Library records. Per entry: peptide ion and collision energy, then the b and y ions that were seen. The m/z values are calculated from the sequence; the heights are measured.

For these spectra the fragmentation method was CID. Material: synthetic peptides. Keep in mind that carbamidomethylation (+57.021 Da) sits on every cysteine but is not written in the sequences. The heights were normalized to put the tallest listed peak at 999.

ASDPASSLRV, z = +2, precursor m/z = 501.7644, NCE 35
159.076 30 b2
274.103 189 b3
274.187 189 y2
281.171 4 y5++
365.216 999 y7++
371.156 54 b4
387.271 82 y3
422.730 662 y8++
442.193 97 b5
443.225 448 b9++
466.246 284 y9++
474.303 178 y4
529.225 72 b6
561.336 211 y5
616.257 35 b7
632.373 90 y6
729.341 813 b8
729.425 813 y7
844.452 158 y8
885.442 19 b9
931.484 6 y9

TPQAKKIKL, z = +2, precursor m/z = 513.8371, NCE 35
199.108 29 b2
251.192 6 y4++
260.197 98 y2
315.239 9 y5++
327.166 2 b3
373.281 47 y3
384.242 32 b7++
398.203 50 b4
414.787 121 y7++
448.290 999 b8++
463.313 218 y8++
501.376 72 y4
526.298 40 b5
629.471 43 y5
654.393 53 b6
700.508 73 y6
767.477 117 b7
828.567 59 y7
895.572 4 b8
925.619 2 y8

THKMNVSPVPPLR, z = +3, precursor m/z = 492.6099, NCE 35
144.605 2 y2++
175.119 19 y1
184.108 2 b3++
193.132 4 y3++
239.114 47 b2
241.658 186 y4++
249.628 3 b4++
288.203 16 y2
291.192 10 y5++
306.650 13 b5++
339.719 452 y6++
356.184 63 b6++
367.209 23 b3
383.235 109 y7++
399.700 788 b7++
448.226 192 b8++
482.309 999 y4
498.249 52 b4
546.287 38 b10++
555.310 12 y10++
581.377 66 y5
594.813 126 b11++
612.292 33 b5
619.358 184 y11++
651.355 40 b12++
678.430 946 y6
687.887 69 y12++
711.361 129 b6
765.462 72 y7
798.393 291 b7
864.530 1 y8
994.514 51 b9

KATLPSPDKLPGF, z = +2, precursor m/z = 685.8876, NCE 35
200.139 14 b2
223.108 19 y2
301.187 12 b3
320.160 686 y3
348.208 1 b7++
387.213 9 y7++
414.271 147 b4
430.729 5 y8++
433.245 80 y4
479.256 22 y9++
511.324 17 b5
526.311 41 b10++
535.798 11 y10++
561.340 93 y5
574.837 122 b11++
586.322 12 y11++
598.356 51 b6
603.348 186 b12++
695.409 11 b7
773.419 69 y7
810.436 132 b8
860.451 30 y8
938.531 141 b9
957.504 532 y9
1051.615 999 b10
1070.588 42 y10
1148.667 1 b11
1171.636 47 y11
1205.689 5 b12
1242.673 53 y12

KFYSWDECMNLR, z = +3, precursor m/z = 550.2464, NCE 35
175.119 72 y1
201.627 10 y3++
263.637 3 b4++
267.147 77 y4++
276.171 103 b2
288.203 163 y2
347.162 462 y5++
356.676 125 b5++
402.246 827 y3
411.683 223 y6++
414.190 133 b6++
439.234 315 b3
469.197 400 y7++
478.711 376 b7++
526.266 192 b4
533.286 999 y4
558.726 42 b8++
562.237 58 y8++
605.753 206 y9++
624.247 197 b9++
681.268 128 b10++
687.284 206 y10++
693.317 761 y5
712.345 446 b5
737.810 160 b11++
760.818 73 y11++
822.360 188 y6
827.372 326 b6
937.387 65 y7
956.415 250 b7
1116.446 50 b8
1210.498 1 y9
1247.486 6 b9
1361.529 2 b10

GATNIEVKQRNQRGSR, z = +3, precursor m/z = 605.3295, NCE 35
175.119 65 y1
230.114 39 b3
238.140 53 y4++
262.151 62 y2
302.170 203 y5++
319.172 79 y3
344.156 70 b4
359.191 221 y6++
407.227 82 b8++
437.242 125 y7++
457.241 227 b5
475.274 67 y4
501.271 276 y8++
549.307 209 b10++
565.318 381 y9++
614.853 552 y10++
670.357 932 b12++
679.374 999 y11++
685.352 25 b7
717.375 15 y6
735.916 441 y12++
748.408 276 b13++
776.919 22 b14++
792.938 633 y13++
813.446 265 b8
820.435 532 b15++
843.461 141 y14++
873.476 73 y7
941.505 42 b9
1097.606 37 b10
1129.630 29 y9
1211.649 58 b11
1339.708 15 b12

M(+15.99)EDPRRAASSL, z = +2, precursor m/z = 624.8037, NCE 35
219.134 4 y2
277.085 5 b2
302.674 1 y6++
306.166 2 y3
323.137 1 b5++
377.203 1 y4
380.725 3 y7++
392.112 10 b3
401.187 3 b6++
429.251 999 y8++
436.706 5 b7++
448.240 2 y5
472.224 7 b8++
486.765 24 y9++
489.165 2 b4
515.740 8 b9++
551.286 4 y10++
559.256 19 b10++
604.341 12 y6
645.266 1 b5
760.442 1 y7
801.367 1 b6
857.495 15 y8
943.441 1 b8
972.522 1 y9
1030.474 1 b9
1101.565 1 y10
1117.505 1 b10